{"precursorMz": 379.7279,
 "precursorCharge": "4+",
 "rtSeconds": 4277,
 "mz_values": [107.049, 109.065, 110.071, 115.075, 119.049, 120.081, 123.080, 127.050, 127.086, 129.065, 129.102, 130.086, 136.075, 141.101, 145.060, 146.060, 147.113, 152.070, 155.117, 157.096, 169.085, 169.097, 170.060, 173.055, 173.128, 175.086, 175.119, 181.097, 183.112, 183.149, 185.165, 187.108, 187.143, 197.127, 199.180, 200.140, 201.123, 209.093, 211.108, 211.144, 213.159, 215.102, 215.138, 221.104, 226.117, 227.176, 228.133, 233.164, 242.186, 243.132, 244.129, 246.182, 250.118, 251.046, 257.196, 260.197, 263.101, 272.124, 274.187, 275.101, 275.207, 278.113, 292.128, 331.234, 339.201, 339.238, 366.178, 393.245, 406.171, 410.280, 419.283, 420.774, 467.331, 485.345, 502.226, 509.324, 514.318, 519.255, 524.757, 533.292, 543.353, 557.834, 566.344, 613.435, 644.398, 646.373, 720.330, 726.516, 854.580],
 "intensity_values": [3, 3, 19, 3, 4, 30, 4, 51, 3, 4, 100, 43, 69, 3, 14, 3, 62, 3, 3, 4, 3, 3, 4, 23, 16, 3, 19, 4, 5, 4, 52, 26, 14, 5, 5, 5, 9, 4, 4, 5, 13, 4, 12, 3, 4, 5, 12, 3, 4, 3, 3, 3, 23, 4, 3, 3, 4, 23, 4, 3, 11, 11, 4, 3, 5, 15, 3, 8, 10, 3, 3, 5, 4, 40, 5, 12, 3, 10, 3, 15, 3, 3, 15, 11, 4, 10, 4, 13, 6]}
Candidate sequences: {"GDVINYQIKPLKK": "secure, 99%"}
Molecular formula: C70H118N18O19 | Calculated mass: 1514.8821 Da | Precursor error: +0.3 ppm | Intensity explained: 49% | Organism: Saccharomyces cerevisiae | Residues the ladder does not order: G1-D2, P10-L11
Peak annotations:
mz,ion
129.10,y1-H2O
130.09,y1-NH3
136.08,imm. Y
145.06,a2
147.11,y1
173.06,b2
244.13,a3
257.20,y2-H2O
272.12,b3
275.21,y2
339.24,int. IKP
406.17,int. NYQ
419.28,y7-NH3^2
467.33,y4-H2O
485.35,y4
509.32,y8^2
519.26,int. INYQ
557.83,y9-NH3^2
566.34,y9^2
613.44,y5
726.52,y6
854.58,y7

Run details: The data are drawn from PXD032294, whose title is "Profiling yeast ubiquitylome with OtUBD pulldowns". This sample is of Saccharomyces cerevisiae origin. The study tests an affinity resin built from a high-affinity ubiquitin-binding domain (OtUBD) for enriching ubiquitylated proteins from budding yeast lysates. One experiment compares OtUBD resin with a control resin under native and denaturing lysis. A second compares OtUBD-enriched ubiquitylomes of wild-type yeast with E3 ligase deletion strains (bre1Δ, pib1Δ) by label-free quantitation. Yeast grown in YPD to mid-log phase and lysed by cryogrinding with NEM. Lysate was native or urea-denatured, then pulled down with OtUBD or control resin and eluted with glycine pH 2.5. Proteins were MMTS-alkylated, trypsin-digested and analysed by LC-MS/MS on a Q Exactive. The proteins had been digested by trypsin. Data acquired on Q Exactive.